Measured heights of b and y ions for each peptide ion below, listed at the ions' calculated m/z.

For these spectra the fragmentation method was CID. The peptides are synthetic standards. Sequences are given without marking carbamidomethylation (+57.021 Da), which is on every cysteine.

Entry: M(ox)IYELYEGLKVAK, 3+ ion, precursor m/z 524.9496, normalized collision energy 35
147.113 (1) y1+
159.113 (5) y3++
218.150 (8) y2+
223.160 (6) y4++
261.127 (90) b2+
308.213 (59) y6++
317.218 (14) y3+
372.734 (28) y7++
424.190 (71) b3+
445.313 (61) y4+
454.266 (182) y8++
510.808 (224) y9++
553.233 (25) b4+
558.397 (6) y5+
575.329 (134) y10++
615.419 (51) y6+
628.815 (30) b10++
656.861 (1000) y11++
666.317 (177) b5+
678.349 (32) b11++
713.403 (185) y12++
713.868 (185) b12++
744.461 (56) y7+
829.380 (22) b6+
907.525 (20) y8+
958.423 (9) b7+
1015.444 (4) b8+
1020.609 (9) y9+
1128.528 (9) b9+
1149.651 (1) y10+
1256.623 (1) b10+

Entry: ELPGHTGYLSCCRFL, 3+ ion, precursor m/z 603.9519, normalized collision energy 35
243.134 (53) b2+
267.637 (1) b5++
279.170 (28) y2+
298.155 (23) y4++
318.161 (1) b6++
340.187 (2) b3+
378.170 (101) y5++
421.686 (298) y6++
428.203 (7) b8++
435.271 (36) y3+
478.228 (138) y7++
484.745 (63) b9++
528.261 (41) b10++
534.267 (6) b5+
588.270 (8) y9++
595.302 (188) y4+
608.277 (2) b11++
638.794 (3) y10++
688.292 (9) b12++
707.324 (2) y11++
735.834 (28) y12++
755.333 (162) y5+
766.343 (26) b13++
784.361 (1000) y13++
839.877 (60) b14++
840.903 (30) y14++
842.365 (243) y6+
855.400 (18) b8+
955.449 (24) y7+
968.484 (16) b9+
1055.516 (4) b10+
1118.512 (1) y8+
1175.534 (1) y9+
1215.546 (1) b11+
1276.581 (1) y10+

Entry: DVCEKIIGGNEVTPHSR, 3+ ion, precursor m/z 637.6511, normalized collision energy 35
200.109 (29) y3++
215.103 (44) b2+
248.635 (114) y4++
262.151 (56) y2+
299.159 (74) y5++
316.639 (4) b5++
348.693 (61) y6++
373.181 (8) b6++
375.133 (60) b3+
399.210 (54) y3+
413.214 (38) y7++
429.723 (11) b7++
458.234 (10) b8++
470.236 (45) y8++
496.263 (893) y4+
498.746 (58) y9++
504.176 (70) b4+
527.257 (261) y10++
543.766 (43) b10++
583.799 (140) y11++
597.310 (1000) y5+
608.287 (525) b11++
632.271 (20) b5+
640.341 (6) y12++
657.822 (85) b12++
696.379 (532) y6+
704.389 (145) y13++
708.345 (251) b13++
745.355 (163) b6+
756.872 (7) b14++
768.910 (140) y14++
825.401 (165) b15++
825.421 (165) y7+
848.925 (778) y15++
858.439 (400) b7+
868.917 (32) b16++
898.460 (14) y16++
915.460 (92) b8+
939.464 (12) y8+
972.482 (64) b9+
996.486 (45) y9+
1053.507 (63) y10+
1086.525 (38) b10+
1166.591 (9) y11+
1215.567 (125) b11+
1279.675 (5) y12+
1314.636 (27) b12+
1415.683 (25) b13+
1512.736 (1) b14+